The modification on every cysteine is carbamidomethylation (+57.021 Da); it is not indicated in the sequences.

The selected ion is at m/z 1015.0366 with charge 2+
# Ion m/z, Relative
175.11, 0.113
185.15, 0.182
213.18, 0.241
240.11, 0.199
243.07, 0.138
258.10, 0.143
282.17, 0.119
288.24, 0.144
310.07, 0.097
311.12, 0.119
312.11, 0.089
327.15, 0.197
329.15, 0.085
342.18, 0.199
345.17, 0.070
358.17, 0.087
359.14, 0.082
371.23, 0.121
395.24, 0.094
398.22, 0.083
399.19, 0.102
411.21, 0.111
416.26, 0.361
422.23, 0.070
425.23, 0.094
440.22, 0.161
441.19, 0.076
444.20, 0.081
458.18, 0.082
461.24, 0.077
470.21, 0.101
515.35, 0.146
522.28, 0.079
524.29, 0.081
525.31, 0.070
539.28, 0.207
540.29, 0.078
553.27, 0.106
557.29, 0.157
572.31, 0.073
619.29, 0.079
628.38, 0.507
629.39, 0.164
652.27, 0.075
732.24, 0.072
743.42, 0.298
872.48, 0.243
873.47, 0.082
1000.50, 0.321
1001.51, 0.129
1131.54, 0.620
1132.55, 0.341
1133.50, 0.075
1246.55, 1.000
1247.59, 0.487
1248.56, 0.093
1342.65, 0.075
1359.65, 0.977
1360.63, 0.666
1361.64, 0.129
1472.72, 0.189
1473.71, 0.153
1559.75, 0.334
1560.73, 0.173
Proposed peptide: VLEQSIIDMQEDLVQLR
Match probability: 99%
Modifications: none | Formula: C87H149N23O30S | Explained intensity: 73% | Protein match: Phage shock protein A, PspA (Tery_4082, Q10XD3) | Measured neutral mass: 2028.059 Da
Marked peaks: y1 175.11; a2 185.15; b2 213.18; y2 288.24; b3 342.18; y3-H2O 398.22; y3-NH3 399.19; y3 416.26; b4 470.21; y4 515.35; b5-H2O 539.28; b5 557.29; y5 628.38; y5 isotope 629.39; b6-H2O 652.27; y6 743.42; y7 872.48; y7 isotope 873.47; y8 1000.50; y8 isotope 1001.51; y9 1131.54; y9 isotope 1132.55; y10 1246.55; y10 isotope 1247.59; y11-NH3 1342.65; y11 1359.65; y11 isotope 1360.63; y12 1472.72; y12 isotope 1473.71; y13 1559.75; y13 isotope 1560.73

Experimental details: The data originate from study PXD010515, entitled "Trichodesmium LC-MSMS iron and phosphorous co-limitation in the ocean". Sample: Trichodesmium erythraeum IMS101. Proteins extracted, embedded in polyacrylamide tube gel, reduced, alkylated, trypsin digested, peptides extracted; label-free LC-MS/MS on Orbitrap Fusion. The sample: strain: IMS101. Digestion protease: trypsin. Instrument used: Orbitrap Fusion. Expect fragment mass errors of up to 0.5 m/z.